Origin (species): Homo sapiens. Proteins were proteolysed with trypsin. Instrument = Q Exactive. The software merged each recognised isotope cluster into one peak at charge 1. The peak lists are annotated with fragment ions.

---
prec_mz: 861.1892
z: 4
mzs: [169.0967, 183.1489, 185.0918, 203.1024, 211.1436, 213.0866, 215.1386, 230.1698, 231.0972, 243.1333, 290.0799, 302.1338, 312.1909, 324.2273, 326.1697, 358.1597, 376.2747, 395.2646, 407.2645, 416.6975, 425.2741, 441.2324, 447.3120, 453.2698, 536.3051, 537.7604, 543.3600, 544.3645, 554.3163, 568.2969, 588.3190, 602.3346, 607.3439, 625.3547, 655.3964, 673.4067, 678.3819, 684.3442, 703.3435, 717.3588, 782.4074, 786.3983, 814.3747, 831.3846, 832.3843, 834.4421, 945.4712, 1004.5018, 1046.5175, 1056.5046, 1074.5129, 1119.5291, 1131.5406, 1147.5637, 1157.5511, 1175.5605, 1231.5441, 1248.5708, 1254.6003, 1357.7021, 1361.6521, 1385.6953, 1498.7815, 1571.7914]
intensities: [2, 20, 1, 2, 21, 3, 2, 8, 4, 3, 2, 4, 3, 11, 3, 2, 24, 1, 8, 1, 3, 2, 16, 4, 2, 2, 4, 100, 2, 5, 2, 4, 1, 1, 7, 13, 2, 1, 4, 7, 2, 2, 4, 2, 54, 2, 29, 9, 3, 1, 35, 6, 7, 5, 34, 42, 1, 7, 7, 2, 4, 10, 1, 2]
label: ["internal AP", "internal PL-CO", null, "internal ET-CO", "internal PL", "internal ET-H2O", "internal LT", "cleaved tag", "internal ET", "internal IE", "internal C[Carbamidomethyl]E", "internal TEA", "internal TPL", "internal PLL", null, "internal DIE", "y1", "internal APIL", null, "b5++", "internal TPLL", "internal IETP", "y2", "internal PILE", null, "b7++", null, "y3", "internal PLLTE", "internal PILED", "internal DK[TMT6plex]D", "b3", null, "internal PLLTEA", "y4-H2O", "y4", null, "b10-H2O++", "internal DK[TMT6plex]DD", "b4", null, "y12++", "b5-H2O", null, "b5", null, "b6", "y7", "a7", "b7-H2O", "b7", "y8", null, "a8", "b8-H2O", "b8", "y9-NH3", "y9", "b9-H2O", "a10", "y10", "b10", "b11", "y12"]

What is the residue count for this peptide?
It has 27 residues.

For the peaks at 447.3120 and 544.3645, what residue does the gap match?
Here the gap is 97.0525, a match for proline (P) with its residue mass of 97.0528.

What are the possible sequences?
[Acetyl]-SDK[TMT6plex]DDIETPLLTEAAPILEDGNC[Carbamidomethyl]EPAK[TMT6plex] - 0.99